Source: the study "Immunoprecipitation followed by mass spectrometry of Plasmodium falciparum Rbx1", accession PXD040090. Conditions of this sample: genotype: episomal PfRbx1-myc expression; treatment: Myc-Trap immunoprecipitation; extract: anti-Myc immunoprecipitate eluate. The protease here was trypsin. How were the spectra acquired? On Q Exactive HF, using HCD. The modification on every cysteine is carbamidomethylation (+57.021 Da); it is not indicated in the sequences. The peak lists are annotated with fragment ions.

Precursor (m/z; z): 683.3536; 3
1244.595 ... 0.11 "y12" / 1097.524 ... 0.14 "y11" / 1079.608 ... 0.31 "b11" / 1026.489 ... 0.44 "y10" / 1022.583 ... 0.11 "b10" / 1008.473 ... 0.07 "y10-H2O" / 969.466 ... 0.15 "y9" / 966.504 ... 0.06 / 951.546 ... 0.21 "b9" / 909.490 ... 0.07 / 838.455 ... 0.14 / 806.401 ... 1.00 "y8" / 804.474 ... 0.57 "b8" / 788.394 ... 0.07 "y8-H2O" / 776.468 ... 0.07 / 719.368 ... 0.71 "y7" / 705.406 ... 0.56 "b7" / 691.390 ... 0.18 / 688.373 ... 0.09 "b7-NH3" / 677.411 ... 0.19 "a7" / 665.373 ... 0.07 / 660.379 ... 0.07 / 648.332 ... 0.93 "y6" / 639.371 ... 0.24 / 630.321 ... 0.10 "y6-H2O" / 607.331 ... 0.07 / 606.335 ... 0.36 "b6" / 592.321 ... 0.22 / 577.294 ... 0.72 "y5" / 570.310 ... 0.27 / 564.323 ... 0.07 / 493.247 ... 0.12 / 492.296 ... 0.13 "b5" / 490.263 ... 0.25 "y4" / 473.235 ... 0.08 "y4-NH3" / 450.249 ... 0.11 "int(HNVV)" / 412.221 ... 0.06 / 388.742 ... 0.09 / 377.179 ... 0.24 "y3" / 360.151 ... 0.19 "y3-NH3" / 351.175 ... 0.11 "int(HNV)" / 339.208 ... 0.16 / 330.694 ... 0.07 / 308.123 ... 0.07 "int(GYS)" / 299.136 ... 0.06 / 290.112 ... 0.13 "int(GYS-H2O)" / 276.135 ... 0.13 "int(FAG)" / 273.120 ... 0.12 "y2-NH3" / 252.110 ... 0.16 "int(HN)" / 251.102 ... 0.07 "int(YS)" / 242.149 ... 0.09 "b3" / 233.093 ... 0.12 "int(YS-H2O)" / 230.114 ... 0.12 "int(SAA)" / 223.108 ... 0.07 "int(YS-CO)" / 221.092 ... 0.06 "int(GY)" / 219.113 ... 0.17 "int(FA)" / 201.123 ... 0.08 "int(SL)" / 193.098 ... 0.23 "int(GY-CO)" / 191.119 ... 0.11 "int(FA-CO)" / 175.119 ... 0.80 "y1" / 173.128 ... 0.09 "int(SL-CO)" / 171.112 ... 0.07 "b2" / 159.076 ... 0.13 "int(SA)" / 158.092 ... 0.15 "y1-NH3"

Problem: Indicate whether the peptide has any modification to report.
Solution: Modifications to report: none.

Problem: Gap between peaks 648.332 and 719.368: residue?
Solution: Gap 71.036: alanine (A), residue mass 71.037.

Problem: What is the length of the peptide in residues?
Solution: The peptide has 20 residues.

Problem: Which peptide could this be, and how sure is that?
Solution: IGAIHNVVFAGYSAASLSDR
Conf.: 0.90

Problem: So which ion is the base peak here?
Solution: m/z 806.401 corresponds to y8, i.e. the last 8 residues (SAASLSDR), charge 1+.

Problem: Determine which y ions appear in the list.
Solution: y1, y3, y4, y5, y6, y7, y8, y9, y10, y11 and y12.

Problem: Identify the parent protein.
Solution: acetate--CoA ligase (PF3D7_0627800, C6KTB4), residues 189 to 208.